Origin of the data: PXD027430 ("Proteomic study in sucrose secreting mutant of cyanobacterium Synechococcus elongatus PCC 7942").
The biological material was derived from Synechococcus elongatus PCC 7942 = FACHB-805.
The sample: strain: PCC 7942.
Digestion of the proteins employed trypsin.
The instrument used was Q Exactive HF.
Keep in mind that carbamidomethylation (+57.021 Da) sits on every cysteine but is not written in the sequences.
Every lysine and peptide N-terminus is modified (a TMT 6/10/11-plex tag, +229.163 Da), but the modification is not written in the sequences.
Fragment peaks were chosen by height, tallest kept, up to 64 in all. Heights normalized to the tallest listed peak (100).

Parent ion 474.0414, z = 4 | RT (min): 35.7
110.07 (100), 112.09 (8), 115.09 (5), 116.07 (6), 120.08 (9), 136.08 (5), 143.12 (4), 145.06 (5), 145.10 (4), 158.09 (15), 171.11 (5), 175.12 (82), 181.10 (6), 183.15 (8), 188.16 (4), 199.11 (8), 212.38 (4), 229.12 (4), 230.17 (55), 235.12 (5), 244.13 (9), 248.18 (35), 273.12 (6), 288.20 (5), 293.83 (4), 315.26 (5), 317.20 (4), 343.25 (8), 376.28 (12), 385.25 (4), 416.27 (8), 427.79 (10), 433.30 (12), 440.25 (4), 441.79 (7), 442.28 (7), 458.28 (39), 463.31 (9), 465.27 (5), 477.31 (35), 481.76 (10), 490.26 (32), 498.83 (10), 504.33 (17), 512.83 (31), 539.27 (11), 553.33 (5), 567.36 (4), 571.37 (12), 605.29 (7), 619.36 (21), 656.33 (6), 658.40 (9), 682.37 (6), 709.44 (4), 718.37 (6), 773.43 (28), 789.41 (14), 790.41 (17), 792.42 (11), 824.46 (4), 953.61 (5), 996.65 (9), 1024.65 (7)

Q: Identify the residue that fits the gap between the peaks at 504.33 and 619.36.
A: The difference is 115.03, which corresponds to aspartate (D), residue mass 115.03.

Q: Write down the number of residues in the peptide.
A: Length: 14 residues.

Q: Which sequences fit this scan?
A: VRNIGIAAHIDAGK
How sure: 0.99

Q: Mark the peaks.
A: immonium H 110.07 | immonium R-NH3 112.09 | cleaved tag 230.17 | y1 376.28 | b5++ 385.25 | y2-NH3 416.27 | y2 433.30 | b6++ 441.79 | b7++ 477.31 | y3 504.33 | b8++ 512.83 | y4 619.36 | b7 953.61 | a8 996.65 | b8 1024.65

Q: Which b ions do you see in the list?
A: b5, b6, b7 and b8.

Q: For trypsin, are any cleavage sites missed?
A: The count is 1, after R2.

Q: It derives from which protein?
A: Elongation factor G (fusA, Q31PV4), residues 10 to 23.